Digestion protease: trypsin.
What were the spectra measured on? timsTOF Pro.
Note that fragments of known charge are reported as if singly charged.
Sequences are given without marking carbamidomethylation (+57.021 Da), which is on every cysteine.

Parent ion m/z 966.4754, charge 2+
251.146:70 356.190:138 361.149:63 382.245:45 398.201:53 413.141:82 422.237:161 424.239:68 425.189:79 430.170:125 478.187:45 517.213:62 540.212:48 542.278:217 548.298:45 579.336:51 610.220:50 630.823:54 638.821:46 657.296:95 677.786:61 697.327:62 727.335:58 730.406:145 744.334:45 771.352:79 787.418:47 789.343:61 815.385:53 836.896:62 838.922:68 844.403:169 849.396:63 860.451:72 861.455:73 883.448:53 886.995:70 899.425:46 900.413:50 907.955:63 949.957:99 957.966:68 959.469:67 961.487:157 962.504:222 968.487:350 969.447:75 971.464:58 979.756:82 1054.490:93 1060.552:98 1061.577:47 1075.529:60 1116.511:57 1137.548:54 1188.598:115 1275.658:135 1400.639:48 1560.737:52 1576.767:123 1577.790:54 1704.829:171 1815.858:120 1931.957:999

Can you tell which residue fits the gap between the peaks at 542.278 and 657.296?
The match is aspartate (D): gap 115.018, residue mass 115.027.

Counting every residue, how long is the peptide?
It contains 16 residues.

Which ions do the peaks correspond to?
| m/z | ion |
|---|---|
| 422.24 | y3 +FQK |
| 860.45 | y7 |
| 961.49 | y8 +T |
| 1060.55 | y9 +V |
| 1188.60 | y10 +Q |
| 1275.66 | y11 +S |
| 1576.77 | y13 +WD |
| 1704.83 | y14 +Q |
| 356.19 | b3 +VQQ |
| 542.28 | b4 +W |
| 657.30 | b5 +D |
| 744.33 | b6 +S |
| 971.46 | b8 +QV |
| 844.40 | y14-NH3²⁺ |
| 1815.86 | y15-NH3 |
| 1054.49 | b9-H2O |
| 957.97 | prec-NH3²⁺ |
| 1931.96 | prec |
| 430.17 | internal QWD |
| 861.46 | y7+i |

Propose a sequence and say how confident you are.
VQQWDSQVTMGHLFQK
P(correct): 99%

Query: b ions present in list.
b3, b4, b5, b6 and b8.

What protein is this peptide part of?
Active breakpoint cluster region-related protein (ABR, Q12979), residues 161 to 176.